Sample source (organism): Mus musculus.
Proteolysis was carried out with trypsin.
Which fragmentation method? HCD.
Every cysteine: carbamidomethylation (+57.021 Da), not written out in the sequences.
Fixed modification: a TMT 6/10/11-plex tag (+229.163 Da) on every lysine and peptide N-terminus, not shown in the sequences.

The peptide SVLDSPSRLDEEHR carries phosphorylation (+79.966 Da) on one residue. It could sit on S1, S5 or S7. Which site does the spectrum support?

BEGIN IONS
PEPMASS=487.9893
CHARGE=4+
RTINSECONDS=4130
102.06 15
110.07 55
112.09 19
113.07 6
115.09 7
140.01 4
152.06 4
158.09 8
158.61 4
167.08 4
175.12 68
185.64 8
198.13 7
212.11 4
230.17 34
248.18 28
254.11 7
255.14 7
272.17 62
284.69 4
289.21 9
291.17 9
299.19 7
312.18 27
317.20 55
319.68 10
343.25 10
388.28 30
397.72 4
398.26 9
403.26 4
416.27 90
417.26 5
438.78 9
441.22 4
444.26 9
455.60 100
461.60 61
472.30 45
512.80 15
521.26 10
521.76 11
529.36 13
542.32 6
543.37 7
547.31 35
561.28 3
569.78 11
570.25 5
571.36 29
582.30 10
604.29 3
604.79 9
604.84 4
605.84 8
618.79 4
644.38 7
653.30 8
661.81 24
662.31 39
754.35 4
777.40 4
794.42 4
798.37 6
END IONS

The modification is located at S5, i.e. SVLDS[Phospho]PSRLDEEHR. There is a fit between y(8)++ at 521.26 and y(9)++ at 569.78 and S5, and none between y(8)++ at 521.26 and y(9)++ at 569.78 and S7. b(1) at 317.20, b(2) at 416.27 and b(3) at 529.36 will fit S5 but will not fit S1.

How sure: 0.99
Interpreted peaks: 416.27 b(2), 175.12 y(1), 110.07 immonium H, 317.20 b(1), 230.17 whole tag, 388.28 a(2), 312.18 y(2), 661.81 y(11)-H3PO4++, 112.09 immonium R-NH3, 102.06 immonium E, 529.36 b(3), 569.78 y(9)++, 521.76 y(8)++ 13C, 521.26 y(8)++, 398.26 b(2)-H2O, 289.21 a(1), 158.09 y(1)-NH3, 644.38 b(4), 798.37 y(6), 212.11 y(3)-H2O++, 441.22 y(3), 604.29 y(10)-H3PO4++